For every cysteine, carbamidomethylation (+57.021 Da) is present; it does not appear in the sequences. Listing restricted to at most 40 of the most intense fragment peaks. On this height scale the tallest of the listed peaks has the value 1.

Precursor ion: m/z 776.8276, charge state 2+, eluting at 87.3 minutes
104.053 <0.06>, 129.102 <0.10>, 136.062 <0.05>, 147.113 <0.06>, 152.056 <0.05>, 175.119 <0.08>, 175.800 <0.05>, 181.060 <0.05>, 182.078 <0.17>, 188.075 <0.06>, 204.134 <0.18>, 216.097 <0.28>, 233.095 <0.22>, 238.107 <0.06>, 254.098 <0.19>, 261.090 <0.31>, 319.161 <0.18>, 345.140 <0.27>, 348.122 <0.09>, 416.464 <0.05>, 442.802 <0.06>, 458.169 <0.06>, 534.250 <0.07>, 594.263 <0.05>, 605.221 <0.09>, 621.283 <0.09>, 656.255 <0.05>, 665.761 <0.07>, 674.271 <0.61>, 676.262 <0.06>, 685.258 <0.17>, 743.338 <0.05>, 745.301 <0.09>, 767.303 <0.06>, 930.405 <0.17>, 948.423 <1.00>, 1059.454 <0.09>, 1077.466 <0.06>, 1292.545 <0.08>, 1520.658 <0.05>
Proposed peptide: MESQEPTESSQN(deam)GK
Confidence: 0.99
Other candidates: -
Monoisotopic mass: 1551.6359 Da | Precursor error: +3.1 ppm | Intensity explained: 63% | Protein's organism: Homo sapiens
Matched peaks: [(948.42, "y9"), (261.09, "b2"), (216.10, "SQ internal"), (345.14, "ESQ internal"), (233.10, "a2"), (319.16, "y3"), (204.13, "y2"), (930.41, "y9-H2O"), (129.10, "y1-H2O"), (605.22, "b5"), (1059.45, "y10-H2O"), (348.12, "b3"), (621.28, "y6"), (1292.55, "y12"), (534.25, "y5"), (458.17, "b4-H2O"), (104.05, "M immonium"), (147.11, "y1"), (1077.47, "y10"), (594.26, "y11-H2O^2")]

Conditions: Sample: Homo sapiens. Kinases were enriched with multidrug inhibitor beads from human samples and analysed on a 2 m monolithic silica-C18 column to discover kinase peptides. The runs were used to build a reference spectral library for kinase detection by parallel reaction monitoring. Conditions of this sample: extract: multidrug inhibitor bead kinase enrichment; method: 2 m monolithic silica-C18 column, Q Exactive. Protease used: trypsin. Fragmentation type: HCD.